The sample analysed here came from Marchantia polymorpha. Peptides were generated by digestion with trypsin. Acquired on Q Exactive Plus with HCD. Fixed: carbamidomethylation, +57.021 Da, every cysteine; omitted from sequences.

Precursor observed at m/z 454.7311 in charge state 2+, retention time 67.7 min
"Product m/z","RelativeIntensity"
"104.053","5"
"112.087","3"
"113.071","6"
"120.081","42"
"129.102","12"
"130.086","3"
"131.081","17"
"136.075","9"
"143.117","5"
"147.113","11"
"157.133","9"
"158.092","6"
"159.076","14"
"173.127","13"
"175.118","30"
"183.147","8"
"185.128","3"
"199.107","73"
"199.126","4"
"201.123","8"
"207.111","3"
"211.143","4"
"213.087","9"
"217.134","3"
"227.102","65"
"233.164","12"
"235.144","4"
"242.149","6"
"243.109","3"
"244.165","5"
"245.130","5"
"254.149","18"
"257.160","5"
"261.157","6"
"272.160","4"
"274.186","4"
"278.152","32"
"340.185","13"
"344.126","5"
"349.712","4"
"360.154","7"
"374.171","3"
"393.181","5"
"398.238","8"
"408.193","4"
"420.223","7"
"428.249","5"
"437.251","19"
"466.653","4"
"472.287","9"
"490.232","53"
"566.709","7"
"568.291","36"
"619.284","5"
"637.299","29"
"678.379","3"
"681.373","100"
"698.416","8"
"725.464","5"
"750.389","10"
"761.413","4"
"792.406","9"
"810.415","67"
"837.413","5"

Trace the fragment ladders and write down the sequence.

Neutral precursor mass: 907.448 Da, from m/z 454.7311 at charge 2+.

y ladder (C-terminus first), start = water + proton (19.018):
y1 147.113: +128.095 = K
y2 278.152: +131.039 = M
y3 393.181: +115.029 = D
y4 490.232: +97.051 = P
y5 637.299: +147.067 = F
y6 750.389: +113.090 = L/I
y7 837.413: +87.024 = S
From: last y ion; to: whole peptide (MH+); difference: 71.04 = A

Beginning at a proton (1.007), read the b ions from the N-terminus:
b2 159.076: +158.069 = a gap that fits A + S, or G + T (order open)
b3 272.160: +113.084 = L/I

Match = ASLFPDMK, mass (calc.) = 907.447 Da. The steps do not tell L from I, so the letters chosen there are not shown by the ladders.

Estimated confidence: 99%
Peak identities: 104.053 immonium M; 120.081 immonium F; 129.102 y1-H2O; 130.086 y1-NH3; 131.081 a2; 147.113 y1; 159.076 b2; 244.165 a3; 254.149 b3-H2O; 272.160 b3; 278.152 y2; 344.126 internal PDM; 360.154 internal FPD; 393.181 y3; 490.232 y4; 619.284 y5-H2O; 637.299 y5; 750.389 y6; 837.413 y7